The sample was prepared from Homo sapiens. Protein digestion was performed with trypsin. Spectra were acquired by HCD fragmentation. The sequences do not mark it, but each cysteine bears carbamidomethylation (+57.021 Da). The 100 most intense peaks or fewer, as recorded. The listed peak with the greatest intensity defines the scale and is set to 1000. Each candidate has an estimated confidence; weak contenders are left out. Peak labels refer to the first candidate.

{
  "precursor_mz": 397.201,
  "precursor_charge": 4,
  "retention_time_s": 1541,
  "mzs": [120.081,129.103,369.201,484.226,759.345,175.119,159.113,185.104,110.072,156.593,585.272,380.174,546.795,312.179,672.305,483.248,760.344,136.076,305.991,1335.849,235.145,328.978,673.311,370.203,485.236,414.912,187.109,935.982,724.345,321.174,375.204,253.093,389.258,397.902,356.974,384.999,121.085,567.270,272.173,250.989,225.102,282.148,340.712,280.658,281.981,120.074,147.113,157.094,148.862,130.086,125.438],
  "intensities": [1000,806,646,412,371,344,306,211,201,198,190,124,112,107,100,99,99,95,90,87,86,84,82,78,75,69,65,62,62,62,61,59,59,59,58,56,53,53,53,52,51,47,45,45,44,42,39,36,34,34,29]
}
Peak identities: 175.12 -> y1, 312.18 -> y2, 156.59 -> y2++, 369.20 -> y3, 185.10 -> y3++, 484.23 -> y4, 585.27 -> y5, 672.31 -> y6, 759.35 -> y7, 380.17 -> y7++, 389.26 -> b3, 321.17 -> b5++, 567.27 -> y5-H2O, 159.11 -> int(SV-CO), 187.11 -> int(SV), 253.09 -> int(DH), 110.07 -> imm(H), 120.08 -> imm(F), 121.09 -> imm(F) isotope, 157.09 -> y2++ isotope, 370.20 -> y3 isotope, 673.31 -> y6 isotope, 760.34 -> y7 isotope
Candidates:
1) FKLDHSVSSTN(deam)GHR, secure, 98%
Modifications: deamidation on N11
Share of listed intensity explained: 66%
Bonds covered: 9 of 13
Neutral mass: 1584.775 Da